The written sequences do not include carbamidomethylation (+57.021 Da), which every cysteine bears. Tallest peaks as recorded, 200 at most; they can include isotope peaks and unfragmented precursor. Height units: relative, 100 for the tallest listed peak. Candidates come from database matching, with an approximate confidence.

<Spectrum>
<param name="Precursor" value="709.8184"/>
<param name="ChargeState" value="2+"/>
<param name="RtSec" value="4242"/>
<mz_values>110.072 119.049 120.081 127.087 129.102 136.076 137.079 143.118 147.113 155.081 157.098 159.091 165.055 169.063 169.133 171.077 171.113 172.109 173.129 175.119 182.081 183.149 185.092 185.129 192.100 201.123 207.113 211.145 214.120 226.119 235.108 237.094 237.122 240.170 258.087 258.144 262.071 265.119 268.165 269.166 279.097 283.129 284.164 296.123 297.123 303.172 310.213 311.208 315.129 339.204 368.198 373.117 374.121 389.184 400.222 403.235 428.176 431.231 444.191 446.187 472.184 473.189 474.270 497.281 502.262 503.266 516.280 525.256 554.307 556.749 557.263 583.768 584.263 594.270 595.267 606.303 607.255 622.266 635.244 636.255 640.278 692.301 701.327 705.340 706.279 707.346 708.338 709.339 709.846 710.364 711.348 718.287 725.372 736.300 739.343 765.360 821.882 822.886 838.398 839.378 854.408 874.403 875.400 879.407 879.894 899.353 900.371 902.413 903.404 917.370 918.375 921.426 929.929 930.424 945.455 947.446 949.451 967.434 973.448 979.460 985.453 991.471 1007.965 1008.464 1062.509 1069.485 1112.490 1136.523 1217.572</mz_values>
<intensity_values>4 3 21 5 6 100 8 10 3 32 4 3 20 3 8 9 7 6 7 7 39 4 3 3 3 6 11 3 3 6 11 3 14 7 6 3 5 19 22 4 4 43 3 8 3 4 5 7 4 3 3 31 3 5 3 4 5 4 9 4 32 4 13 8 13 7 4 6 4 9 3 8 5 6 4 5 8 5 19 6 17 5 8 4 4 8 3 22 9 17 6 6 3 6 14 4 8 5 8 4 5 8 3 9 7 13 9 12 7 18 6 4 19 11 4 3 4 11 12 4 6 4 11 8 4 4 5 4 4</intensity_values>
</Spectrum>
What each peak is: imm. Y at 136.076, y2 at 283.129, y1 at 182.081, int PCDV at 472.184, int PCD at 373.117, int PGL at 268.165, y2-H2O at 265.119, y7 at 917.370, int PGLPCD at 640.278, y7-H2O at 899.353, b5 at 502.262, a5 at 474.270, b9 at 973.448, a2 at 207.113, b2 at 235.108, imm. Y 13C at 137.079, b5 13C at 503.266, int PCDVYT at 736.300, y7 13C at 918.375, int APG at 226.119, b4 at 389.184, y3-H2O at 428.176, b10 at 1136.523, a9 at 945.455, y3 at 446.187, int PGL 13C at 269.166, y9-H2O at 1069.485, int PCDV 13C at 473.189, int APGL at 339.204, int PCD 13C at 374.121
Possible peptides:
1. YAPGLPCDVYTY (99%)
Modified residues: only the fixed ones | Molecular formula: C66H91N13O20S | Calculated monoisotopic mass: 1417.6224 Da | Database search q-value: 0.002 | Measured neutral mass: 1417.622 Da | Specificity: one end was not made by the enzyme | Order not fixed by the main ion series: Y1-A2, P3-G4, P6-V9

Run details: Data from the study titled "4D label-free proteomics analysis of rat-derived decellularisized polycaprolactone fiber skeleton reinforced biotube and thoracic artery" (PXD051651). The sample was sourced from Rattus norvegicus. Sample conditions: material: decellularized polycaprolactone fiber reinforced biotube. Proteolytic enzyme: trypsin. Precursors were fragmented using HCD; instrument: Orbitrap Fusion.